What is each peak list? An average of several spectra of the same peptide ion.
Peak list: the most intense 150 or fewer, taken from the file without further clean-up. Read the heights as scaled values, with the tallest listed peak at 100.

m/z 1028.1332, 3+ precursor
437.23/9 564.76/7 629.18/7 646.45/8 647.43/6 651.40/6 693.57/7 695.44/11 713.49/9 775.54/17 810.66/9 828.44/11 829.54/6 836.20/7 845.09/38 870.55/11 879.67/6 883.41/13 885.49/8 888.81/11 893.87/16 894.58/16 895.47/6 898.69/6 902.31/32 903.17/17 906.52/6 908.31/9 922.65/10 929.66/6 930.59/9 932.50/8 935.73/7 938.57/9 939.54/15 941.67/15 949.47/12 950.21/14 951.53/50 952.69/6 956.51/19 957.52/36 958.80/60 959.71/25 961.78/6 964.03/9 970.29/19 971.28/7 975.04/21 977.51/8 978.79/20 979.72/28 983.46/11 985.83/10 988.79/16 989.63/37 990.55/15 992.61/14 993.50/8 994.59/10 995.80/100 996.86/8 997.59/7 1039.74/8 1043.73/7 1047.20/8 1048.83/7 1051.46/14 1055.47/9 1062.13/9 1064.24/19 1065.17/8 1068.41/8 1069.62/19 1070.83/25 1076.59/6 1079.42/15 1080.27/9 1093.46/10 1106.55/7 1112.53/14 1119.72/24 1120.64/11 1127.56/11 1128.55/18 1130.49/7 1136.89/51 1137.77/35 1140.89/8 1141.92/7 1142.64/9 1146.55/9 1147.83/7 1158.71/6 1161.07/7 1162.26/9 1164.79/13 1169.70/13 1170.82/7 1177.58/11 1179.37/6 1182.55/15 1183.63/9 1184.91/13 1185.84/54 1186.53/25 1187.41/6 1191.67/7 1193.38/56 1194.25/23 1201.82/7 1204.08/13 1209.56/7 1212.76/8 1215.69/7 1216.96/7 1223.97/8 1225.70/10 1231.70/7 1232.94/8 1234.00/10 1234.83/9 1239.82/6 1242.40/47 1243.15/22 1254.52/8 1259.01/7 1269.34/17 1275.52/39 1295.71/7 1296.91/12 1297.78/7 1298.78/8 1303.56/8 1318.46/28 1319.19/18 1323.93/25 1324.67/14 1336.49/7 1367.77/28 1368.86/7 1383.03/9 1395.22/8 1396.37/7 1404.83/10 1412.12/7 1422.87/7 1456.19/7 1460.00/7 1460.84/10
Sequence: YGESYLDQILNGMDEELGS(ph)LEELEKK
Probability correct: 99%
Intensity explained: 32%
Cleavages seen: 13 of 25
Order taken from the database: Y1-S4, D7-Q8, G12-E16, S19-L20, E22-E24
Fragment ions:
437.23	b4
646.45	y5
775.54	y6
828.44	b7 or y21+++
845.09	y15-H3PO4++
893.87	y15++
956.51	b8
957.52	y8-H3PO4
958.80	y17-H3PO4++
995.80	precursor-H3PO4+++
1051.46	b9-H2O
1055.47	y8
1064.24	y18++
1069.62	b9
1112.53	y9
1127.56	y10-H3PO4
1136.89	y20-H3PO4++
1182.55	b10
1183.63	b10 iso1
1185.84	y20++
1193.38	y21-H3PO4++
1225.70	y10
1242.40	y21++
1323.93	y22++
1404.83	b24++

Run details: Sample origin: Plasmodium falciparum. How were the ions fragmented? By CID. The fragment scans are low resolution (about ±0.5 m/z).